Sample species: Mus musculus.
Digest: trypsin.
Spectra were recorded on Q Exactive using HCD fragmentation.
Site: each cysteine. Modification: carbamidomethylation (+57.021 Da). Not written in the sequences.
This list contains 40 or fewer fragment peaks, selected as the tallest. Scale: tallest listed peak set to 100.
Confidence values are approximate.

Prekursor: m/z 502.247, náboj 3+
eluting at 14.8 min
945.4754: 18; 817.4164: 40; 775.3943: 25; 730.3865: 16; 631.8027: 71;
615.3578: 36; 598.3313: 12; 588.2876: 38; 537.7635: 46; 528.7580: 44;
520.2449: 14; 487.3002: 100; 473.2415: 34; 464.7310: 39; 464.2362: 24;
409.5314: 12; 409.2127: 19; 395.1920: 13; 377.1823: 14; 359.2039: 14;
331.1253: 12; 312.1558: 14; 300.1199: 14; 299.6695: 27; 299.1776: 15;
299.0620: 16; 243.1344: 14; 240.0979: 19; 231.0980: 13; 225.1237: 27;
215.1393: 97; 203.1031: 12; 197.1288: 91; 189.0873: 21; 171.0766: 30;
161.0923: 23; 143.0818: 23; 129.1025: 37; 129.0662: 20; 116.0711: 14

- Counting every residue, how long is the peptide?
  Number of residues: 13.

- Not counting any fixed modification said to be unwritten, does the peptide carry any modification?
  Modifications to report: none.

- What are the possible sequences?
  1. ELSTEQSDQPSRK (confidence 99%)

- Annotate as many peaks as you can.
  * 129.1025 = y1-18
* 161.0923 = internal ST-28
* 171.0766 = internal ST-18
* 189.0873 = internal ST
* 203.1031 = internal TE-28
* 215.1393 = a2
* 225.1237 = b2-18
* 231.0980 = internal TE
* 243.1344 = b2
* 299.1776 = y5-18^2
* 299.6695 = y5-17^2
* 312.1558 = b3-18
* 331.1253 = internal QSD
* 409.2127 = y7^2
* 464.2362 = y8-18^2
* 464.7310 = y8-17^2
* 473.2415 = y8^2
* 487.3002 = y4
* 528.7580 = y9-18^2
* 537.7635 = y9^2
* 588.2876 = y10^2
* 598.3313 = y5-17
* 615.3578 = y5
* 631.8027 = y11^2
* 730.3865 = y6
* 817.4164 = y7
* 945.4754 = y8

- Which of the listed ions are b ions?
  b2.